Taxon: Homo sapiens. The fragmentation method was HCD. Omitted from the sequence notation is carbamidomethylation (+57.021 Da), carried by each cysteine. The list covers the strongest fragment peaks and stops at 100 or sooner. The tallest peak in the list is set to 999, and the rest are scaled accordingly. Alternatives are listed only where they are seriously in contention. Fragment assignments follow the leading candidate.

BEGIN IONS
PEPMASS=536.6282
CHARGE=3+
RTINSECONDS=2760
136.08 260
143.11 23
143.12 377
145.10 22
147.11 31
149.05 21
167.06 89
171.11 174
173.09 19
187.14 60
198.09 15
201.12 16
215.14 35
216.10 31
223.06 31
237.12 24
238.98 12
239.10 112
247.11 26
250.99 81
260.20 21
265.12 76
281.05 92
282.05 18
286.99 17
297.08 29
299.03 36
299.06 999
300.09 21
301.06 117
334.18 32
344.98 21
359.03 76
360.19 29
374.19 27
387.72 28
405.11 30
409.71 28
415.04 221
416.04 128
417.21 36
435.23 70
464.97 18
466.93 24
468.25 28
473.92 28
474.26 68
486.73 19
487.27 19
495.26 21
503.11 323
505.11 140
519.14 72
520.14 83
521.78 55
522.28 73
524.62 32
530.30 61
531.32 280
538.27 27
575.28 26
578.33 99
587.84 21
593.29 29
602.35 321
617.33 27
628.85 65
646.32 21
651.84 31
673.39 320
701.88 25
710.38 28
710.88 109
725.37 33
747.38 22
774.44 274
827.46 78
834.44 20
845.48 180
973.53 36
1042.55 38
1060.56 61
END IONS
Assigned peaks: a2 (143.12), y6 (602.35), y7 (673.39), y5 (531.32), y8 (774.44), immonium Y (136.08), y9 (845.48), b2 (171.11), y14-NH3++ (710.88), y12-H2O++ (578.33), y9-H2O (827.46), YT internal (265.12), b4 (435.23), y13-H2O++ (628.85), y11 (1060.56), b5-H2O (530.30), TI-CO internal (187.14), y11-H2O++ (521.78), y11-H2O (1042.55), y10 (973.53), b4-H2O (417.21), TI internal (215.14), b3 (334.18), y1 (147.11), SQ internal (216.10), y14-H2O++ (710.38), y8++ (387.72), b6-H2O (617.33), YT-H2O internal (247.11), YT-CO internal (237.12), AT-CO internal (145.10), y2 (260.20), b8 (834.44), y10++ (487.27), AT internal (173.09), IS internal (201.12), SQ-H2O internal (198.09)
Candidate: GIYTISQATAAGDVIK
Confidence in the match: confident
Other candidates: none
Modified residues: none; Molecular formula: C71H118N18O24; Calculated mass: 1606.8566 Da; Matched intensity: 50%; Bonds covered: 12 of 15; Protein's organism: Homo sapiens; Residues whose order the peaks leave open: G1-I2, G12-V14